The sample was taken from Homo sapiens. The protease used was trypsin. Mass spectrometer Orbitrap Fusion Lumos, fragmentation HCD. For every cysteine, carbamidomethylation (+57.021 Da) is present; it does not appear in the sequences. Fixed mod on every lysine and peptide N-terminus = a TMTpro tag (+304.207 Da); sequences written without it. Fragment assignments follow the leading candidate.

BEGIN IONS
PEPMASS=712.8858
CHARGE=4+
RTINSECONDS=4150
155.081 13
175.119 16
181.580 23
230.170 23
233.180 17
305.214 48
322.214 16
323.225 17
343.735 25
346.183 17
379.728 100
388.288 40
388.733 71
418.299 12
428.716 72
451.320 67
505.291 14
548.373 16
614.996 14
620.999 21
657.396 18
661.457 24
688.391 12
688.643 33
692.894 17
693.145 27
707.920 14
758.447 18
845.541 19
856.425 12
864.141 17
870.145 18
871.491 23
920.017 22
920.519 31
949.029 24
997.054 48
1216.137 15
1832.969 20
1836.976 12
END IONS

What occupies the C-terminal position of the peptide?
Lysine, symbol K.

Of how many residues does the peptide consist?
A total of 20 residues.

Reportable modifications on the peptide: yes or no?
Yes: phosphorylation on S3.

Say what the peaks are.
[(451.320, "y1"), (661.457, "y3"), (845.541, "y5"), (657.396, "y9²⁺"), (707.920, "y10²⁺"), (871.491, "y13²⁺"), (920.017, "y14²⁺"), (997.054, "y16²⁺"), (418.299, "b1"), (856.425, "b4"), (428.716, "b4²⁺"), (322.214, "b3-H3PO4²⁺"), (758.447, "b4-H3PO4"), (379.728, "b4-H3PO4²⁺"), (505.291, "b7-H3PO4²⁺"), (688.391, "prec-H3PO4⁴⁺"), (155.081, "PG internal"), (305.214, "tag ion"), (688.643, "prec-H3PO4⁴⁺ 13C"), (920.519, "y14²⁺ 13C")]

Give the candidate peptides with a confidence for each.
LRS(+79.97)DPGPPTETPSQRPSPLK (very high, 99%)

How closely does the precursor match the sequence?
Calculated m/z 712.8858 implies an error of 0.0 ppm.